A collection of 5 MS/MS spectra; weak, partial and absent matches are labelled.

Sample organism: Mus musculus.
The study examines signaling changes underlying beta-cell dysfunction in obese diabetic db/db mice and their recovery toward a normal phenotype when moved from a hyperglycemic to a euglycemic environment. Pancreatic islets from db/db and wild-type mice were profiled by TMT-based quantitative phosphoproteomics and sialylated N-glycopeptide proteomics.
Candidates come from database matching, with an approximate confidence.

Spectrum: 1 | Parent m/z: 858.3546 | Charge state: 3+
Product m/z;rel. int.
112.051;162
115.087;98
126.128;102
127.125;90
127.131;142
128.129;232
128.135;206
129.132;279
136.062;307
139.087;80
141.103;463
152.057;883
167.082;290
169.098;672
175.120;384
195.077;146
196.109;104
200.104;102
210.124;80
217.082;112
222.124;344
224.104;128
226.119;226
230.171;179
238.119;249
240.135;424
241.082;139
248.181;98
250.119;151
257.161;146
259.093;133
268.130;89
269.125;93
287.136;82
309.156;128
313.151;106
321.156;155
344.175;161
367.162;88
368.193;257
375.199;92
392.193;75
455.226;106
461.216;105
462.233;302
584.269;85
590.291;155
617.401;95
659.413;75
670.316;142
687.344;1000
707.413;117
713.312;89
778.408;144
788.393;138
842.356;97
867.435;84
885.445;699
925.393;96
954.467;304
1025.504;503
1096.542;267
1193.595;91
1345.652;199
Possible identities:
#1 PAAQSEEETATS[+79.9663]PAAS[+79.9663]PTPQSAER - 70%
#2 PAAQSEEETAT[+79.9663]SPAAS[+79.9663]PTPQSAER - 15%
#3 PAAQSEEET[+79.9663]ATSPAAS[+79.9663]PTPQSAER - 10%
Source protein: Eukaryotic translation initiation factor 3 subunit B (Eif3b, Q8JZQ9) | Taxon: Mus musculus | Precursor neutral mass: 2572.042 Da
Fragment ions, taking the likeliest candidate:
687.344,y6
885.445,y8
169.098,b2
1025.504,y10-H3PO4
141.103,a2
240.135,b3
175.120,y1
222.124,b3-H2O
954.467,y9-H3PO4
462.233,y4
1096.542,y11-H3PO4
368.193,b4
226.119,internal-PQ
344.175,y6 2+
590.291,y5
670.316,y6-NH3
241.082,internal-EE-H2O
788.393,y7
259.093,internal-EE
217.082,internal-SE
313.151,internal-PQS
455.226,b5
200.104,internal-AQ
842.356,b8
925.393,b9-H2O
375.199,y3
1193.595,y12-H3PO4
713.312,b7
584.269,b6
867.435,y8-H2O
287.136,y2-NH3

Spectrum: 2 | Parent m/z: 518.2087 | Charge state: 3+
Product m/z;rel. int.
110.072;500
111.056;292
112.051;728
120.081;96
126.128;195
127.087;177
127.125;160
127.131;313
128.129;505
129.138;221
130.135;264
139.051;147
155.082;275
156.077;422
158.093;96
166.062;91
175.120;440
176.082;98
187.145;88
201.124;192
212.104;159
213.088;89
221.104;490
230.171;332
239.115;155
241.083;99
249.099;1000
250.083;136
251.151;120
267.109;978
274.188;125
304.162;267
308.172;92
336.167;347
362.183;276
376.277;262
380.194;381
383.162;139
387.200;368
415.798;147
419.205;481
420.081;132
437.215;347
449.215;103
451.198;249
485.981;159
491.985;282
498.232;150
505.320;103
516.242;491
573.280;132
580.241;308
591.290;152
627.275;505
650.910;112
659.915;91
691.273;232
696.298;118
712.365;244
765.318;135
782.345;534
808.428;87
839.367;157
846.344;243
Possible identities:
#1 EHLGPGSS[+79.9663]QEM[+15.9949]ER - 55%
#2 EHLGPGS[+79.9663]SQEM[+15.9949]ER - 45%
Source protein: Secretogranin-2 (Scg2, Q03517) | Taxon: Mus musculus | Precursor neutral mass: 1551.604 Da
Fragment ions, taking the likeliest candidate:
249.099,b2-H2O
267.109,b2
110.072,immonium H
516.242,y4-CH4SO
419.205,b4-H2O
175.120,y1
380.194,b3
387.200,y3-CH4SO
437.215,b4
580.241,y4
362.183,b3-H2O
304.162,y2
451.198,y3
691.273,y5-NH3
212.104,internal-GPG
239.115,a2
591.290,b6
573.280,b6-H2O
158.093,y1-NH3
308.172,internal-HLG

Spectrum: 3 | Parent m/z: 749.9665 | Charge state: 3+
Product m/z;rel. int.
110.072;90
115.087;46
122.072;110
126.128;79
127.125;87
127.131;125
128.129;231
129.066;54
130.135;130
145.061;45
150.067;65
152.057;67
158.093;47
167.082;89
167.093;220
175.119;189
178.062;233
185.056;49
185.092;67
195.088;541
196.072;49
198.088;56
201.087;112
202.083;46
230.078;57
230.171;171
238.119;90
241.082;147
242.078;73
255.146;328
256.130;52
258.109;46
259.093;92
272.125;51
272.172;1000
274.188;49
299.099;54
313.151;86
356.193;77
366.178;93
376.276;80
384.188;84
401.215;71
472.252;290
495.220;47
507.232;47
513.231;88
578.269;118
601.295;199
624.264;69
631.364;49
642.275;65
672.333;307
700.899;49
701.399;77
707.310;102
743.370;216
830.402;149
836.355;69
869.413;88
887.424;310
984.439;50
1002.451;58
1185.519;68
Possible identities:
#1 GHPSAGAEEEGGS[+79.9663]DGSAAEAEPR - 99%
PTMs: phosphorylation on S13 | Source protein: Eukaryotic translation initiation factor 3 subunit B (Eif3b, Q8JZQ9) | Taxon: Mus musculus | Precursor neutral mass: 2246.878 Da
Fragment ions:
272.172,y2
195.088,b2
255.146,y2-NH3
887.424,y9
672.333,y6
472.252,y4
167.093,a2
743.370,y7
601.295,y5
175.119,y1
830.402,y8
241.082,internal-EE-H2O
578.269,b7
201.087,internal-AE
707.310,b8
259.093,internal-EE
110.072,immonium H
238.119,internal-PSA-H2O
167.082,internal-PS-H2O
869.413,y9-H2O
513.231,internal-PSAGAE
313.151,internal-PSAG
384.188,y3-NH3
401.215,y3
836.355,b9
1185.519,y13-H3PO4
185.092,internal-PS
1002.451,y10
129.066,internal-AG
256.130,internal-PSA
272.125,internal-AAE
984.439,y10-H2O
158.093,y1-NH3
507.232,b6
258.109,internal-GAE
145.061,internal-GS

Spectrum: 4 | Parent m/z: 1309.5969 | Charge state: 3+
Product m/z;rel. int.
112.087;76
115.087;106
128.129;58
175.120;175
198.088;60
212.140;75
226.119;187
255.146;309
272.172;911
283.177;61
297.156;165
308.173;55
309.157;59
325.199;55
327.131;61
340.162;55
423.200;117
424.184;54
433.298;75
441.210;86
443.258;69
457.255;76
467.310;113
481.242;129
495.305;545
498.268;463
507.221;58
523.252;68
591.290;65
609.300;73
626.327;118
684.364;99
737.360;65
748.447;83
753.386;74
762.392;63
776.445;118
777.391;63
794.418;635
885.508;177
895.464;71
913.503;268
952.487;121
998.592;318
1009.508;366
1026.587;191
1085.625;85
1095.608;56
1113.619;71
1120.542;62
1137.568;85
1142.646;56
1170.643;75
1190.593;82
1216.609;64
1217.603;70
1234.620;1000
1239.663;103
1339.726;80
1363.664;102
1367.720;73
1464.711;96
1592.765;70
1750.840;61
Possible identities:
#1 LGPARPPSHLSGS[+79.9663]QSS[+79.9663]LGSEAGTGATEPQGGTPAQPEPR - 30%
#2 LGPARPPSHLSGS[+79.9663]QSSLGS[+79.9663]EAGTGATEPQGGTPAQPEPR - 25%
#3 LGPARPPSHLSGS[+79.9663]QS[+79.9663]SLGSEAGTGATEPQGGTPAQPEPR - 20%
#4 none of these - 25%
Precursor neutral mass: 3925.769 Da
Fragment ions, taking the likeliest candidate:
1234.620,y12
272.172,y2
794.418,y7
495.305,b5
498.268,y4
1009.508,y10
998.592,a10
255.146,y2-NH3
913.503,b9
1026.587,b10
226.119,internal-PQ
885.508,a9
175.120,y1
297.156,internal-PAQ
481.242,y4-NH3
952.487,y9
626.327,y5
776.445,b8
467.310,a5
1239.663,b13-H3PO4
1363.664,y13
684.364,b14-H3PO4 2+
1464.711,y14
441.210,internal-PQGGT
1085.625,a11
1137.568,y11
748.447,a8
112.087,immonium R-NH3
457.255,b9 2+
1170.643,b12
609.300,y5-NH3
1367.720,b14-H3PO4
1113.619,b11
895.464,y8
1217.603,y12-NH3
1592.765,y16
523.252,internal-PAQPE
1216.609,y12-H2O
777.391,y7-NH3
1120.542,y11-NH3
1750.840,y18
1142.646,a12
1095.608,b11-H2O
325.199,internal-PAR
340.162,internal-PQGG

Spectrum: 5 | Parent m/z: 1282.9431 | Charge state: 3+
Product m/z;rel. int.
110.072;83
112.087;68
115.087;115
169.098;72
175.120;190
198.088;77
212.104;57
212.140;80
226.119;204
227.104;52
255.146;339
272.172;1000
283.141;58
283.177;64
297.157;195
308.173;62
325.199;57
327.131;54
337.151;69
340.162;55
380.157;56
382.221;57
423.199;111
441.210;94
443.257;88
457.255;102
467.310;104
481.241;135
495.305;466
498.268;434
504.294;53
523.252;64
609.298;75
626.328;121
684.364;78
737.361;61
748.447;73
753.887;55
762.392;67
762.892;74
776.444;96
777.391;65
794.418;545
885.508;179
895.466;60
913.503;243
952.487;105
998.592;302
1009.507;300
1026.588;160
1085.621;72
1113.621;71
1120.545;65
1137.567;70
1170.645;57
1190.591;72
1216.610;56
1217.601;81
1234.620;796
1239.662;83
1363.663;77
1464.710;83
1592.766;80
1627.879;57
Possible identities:
#1 LGPARPPSHLSGS[+79.9663]QSSLGSEAGTGATEPQGGTPAQPEPR - 60%
#2 LGPARPPSHLSGSQSSLGS[+79.9663]EAGTGATEPQGGTPAQPEPR - 10%
#3 LGPARPPSHLSGSQSS[+79.9663]LGSEAGTGATEPQGGTPAQPEPR - 10%
#4 LGPARPPSHLSGSQS[+79.9663]SLGSEAGTGATEPQGGTPAQPEPR - 10%
Source protein: Rab effector Noc2 (Rph3al, Q768S4) | Taxon: Mus musculus | Precursor neutral mass: 3845.807 Da
Fragment ions, taking the likeliest candidate:
272.172,y2
1234.620,y12
794.418,y7
495.305,b5
498.268,y4
255.146,y2-NH3
998.592,a10
1009.507,y10
913.503,b9
226.119,internal-PQ
297.157,internal-PAQ
175.120,y1
885.508,a9
1026.588,b10
481.241,y4-NH3
626.328,y5
952.487,y9
467.310,a5
457.255,b9 2+
776.444,b8
441.210,internal-PQGGT
1239.662,b13-H3PO4
1464.710,y14
110.072,immonium H
1217.601,y12-NH3
1592.766,y16
684.364,b14-H3PO4 2+
1363.663,y13
609.298,y5-NH3
748.447,a8
169.098,internal-PA
1085.621,a11
1113.621,b11
1137.567,y11
112.087,immonium R-NH3
1120.545,y11-NH3
777.391,y7-NH3
523.252,internal-PAQPE
895.466,y8
283.141,internal-PQG
325.199,internal-PAR
382.221,internal-GPAR
1170.645,b12
1216.610,y12-H2O
340.162,internal-PQGG
227.104,internal-EP